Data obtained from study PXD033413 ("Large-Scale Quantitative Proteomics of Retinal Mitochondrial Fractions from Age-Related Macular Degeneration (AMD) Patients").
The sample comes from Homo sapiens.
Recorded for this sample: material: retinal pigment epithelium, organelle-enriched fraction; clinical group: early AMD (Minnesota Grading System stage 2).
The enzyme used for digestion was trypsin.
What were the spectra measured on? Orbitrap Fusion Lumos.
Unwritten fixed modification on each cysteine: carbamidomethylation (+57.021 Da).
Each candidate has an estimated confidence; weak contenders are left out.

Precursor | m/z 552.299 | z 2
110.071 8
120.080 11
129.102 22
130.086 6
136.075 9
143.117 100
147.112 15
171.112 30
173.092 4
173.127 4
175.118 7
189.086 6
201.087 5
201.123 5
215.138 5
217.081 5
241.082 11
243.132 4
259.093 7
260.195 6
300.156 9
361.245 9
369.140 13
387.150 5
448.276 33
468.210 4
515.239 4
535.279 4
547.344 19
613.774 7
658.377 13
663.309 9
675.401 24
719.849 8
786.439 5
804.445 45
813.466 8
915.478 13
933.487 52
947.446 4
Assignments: 143.117 = a2, 933.487 = y8, 804.445 = y7, 448.276 = y4, 171.112 = b2, 675.401 = y6, 129.102 = y1-H2O, 547.344 = y5, 147.112 = y1, 369.140 = int EEQ-H2O, 915.478 = y8-H2O, 658.377 = y6-NH3, 241.082 = int EE-H2O, 300.156 = b3, 361.245 = y3, 259.093 = int EE, 189.086 = int ST, 260.195 = y2, 130.086 = y1-NH3, 215.138 = int TL, 786.439 = y7-H2O, 387.150 = int EEQ, 243.132 = int LE
Peptide: GLEEQVSTLK
Confidence: 99%
Runners-up: none found
Mods: none
Formula: C47H82N12O18
Monoisotopic mass: 1102.5870 Da
Bond coverage: 8 of 9
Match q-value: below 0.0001
From protein: Rootletin (CROCC, Q5TZA2)
Protein's organism: Homo sapiens
Order taken from the database: G1-L2